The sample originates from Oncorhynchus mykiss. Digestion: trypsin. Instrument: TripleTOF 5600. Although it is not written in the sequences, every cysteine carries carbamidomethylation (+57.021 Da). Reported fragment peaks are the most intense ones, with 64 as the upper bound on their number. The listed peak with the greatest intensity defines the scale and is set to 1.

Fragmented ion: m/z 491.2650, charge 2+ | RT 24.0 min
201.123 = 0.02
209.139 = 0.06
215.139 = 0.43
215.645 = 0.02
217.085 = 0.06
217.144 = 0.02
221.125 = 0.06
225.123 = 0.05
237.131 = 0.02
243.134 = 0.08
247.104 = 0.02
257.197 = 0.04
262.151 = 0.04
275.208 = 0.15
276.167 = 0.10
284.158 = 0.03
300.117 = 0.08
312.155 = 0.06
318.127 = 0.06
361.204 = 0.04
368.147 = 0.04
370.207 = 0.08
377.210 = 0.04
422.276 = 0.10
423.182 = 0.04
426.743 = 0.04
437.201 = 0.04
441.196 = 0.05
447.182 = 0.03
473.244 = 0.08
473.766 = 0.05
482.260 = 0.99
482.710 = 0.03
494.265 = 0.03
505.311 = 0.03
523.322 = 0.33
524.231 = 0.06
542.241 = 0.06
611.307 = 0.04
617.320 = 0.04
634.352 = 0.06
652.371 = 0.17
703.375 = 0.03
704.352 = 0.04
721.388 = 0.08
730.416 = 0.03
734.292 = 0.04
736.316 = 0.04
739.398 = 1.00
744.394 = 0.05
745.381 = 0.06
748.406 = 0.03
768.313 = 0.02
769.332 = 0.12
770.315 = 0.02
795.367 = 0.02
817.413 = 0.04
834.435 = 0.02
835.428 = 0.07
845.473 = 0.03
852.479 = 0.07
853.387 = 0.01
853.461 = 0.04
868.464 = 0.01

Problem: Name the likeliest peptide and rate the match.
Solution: ELSETFKK
Probability: 0.99

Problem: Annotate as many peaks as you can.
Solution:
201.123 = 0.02 [internal LS]
209.139 = 0.06 [?]
215.139 = 0.43 [a(2)]
215.645 = 0.02 [?]
217.085 = 0.06 [?]
217.144 = 0.02 [?]
221.125 = 0.06 [?]
225.123 = 0.05 [b(2)-H2O]
237.131 = 0.02 [?]
243.134 = 0.08 [b(2)]
247.104 = 0.02 [?]
257.197 = 0.04 [y(2)-H2O]
262.151 = 0.04 [?]
275.208 = 0.15 [y(2)]
276.167 = 0.10 [?]
284.158 = 0.03 [?]
300.117 = 0.08 [internal SET-H2O]
312.155 = 0.06 [b(3)-H2O]
318.127 = 0.06 [internal SET]
361.204 = 0.04 [y(6)-H2O++]
368.147 = 0.04 [?]
370.207 = 0.08 [y(6)++]
377.210 = 0.04 [?]
422.276 = 0.10 [y(3)]
423.182 = 0.04 [?]
426.743 = 0.04 [y(7)++]
437.201 = 0.04 [?]
441.196 = 0.05 [b(4)-H2O]
447.182 = 0.03 [?]
473.244 = 0.08 [?]
473.766 = 0.05 [?]
482.260 = 0.99 [precursor-H2O++]
482.710 = 0.03 [?]
494.265 = 0.03 [?]
505.311 = 0.03 [y(4)-H2O]
523.322 = 0.33 [y(4)]
524.231 = 0.06 [?]
542.241 = 0.06 [b(5)-H2O]
611.307 = 0.04 [?]
617.320 = 0.04 [?]
634.352 = 0.06 [y(5)-H2O]
652.371 = 0.17 [y(5)]
703.375 = 0.03 [?]
704.352 = 0.04 [?]
721.388 = 0.08 [y(6)-H2O]
730.416 = 0.03 [?]
734.292 = 0.04 [?]
736.316 = 0.04 [?]
739.398 = 1.00 [y(6)]
744.394 = 0.05 [?]
745.381 = 0.06 [?]
748.406 = 0.03 [?]
768.313 = 0.02 [?]
769.332 = 0.12 [?]
770.315 = 0.02 [?]
795.367 = 0.02 [?]
817.413 = 0.04 [b(7)-H2O]
834.435 = 0.02 [?]
835.428 = 0.07 [b(7)]
845.473 = 0.03 [?]
852.479 = 0.07 [y(7)]
853.387 = 0.01 [?]
853.461 = 0.04 [?]
868.464 = 0.01 [?]

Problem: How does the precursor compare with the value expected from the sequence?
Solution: The expected m/z is 491.2662, making the error -2.5 ppm.

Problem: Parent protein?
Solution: Plastin 1 (LOC110528871, A0A8K9VAQ3), residues 110 to 117 (not unique: other genes encoding it, 7).

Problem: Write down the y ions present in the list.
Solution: y2, y3, y4, y5, y6 and y7.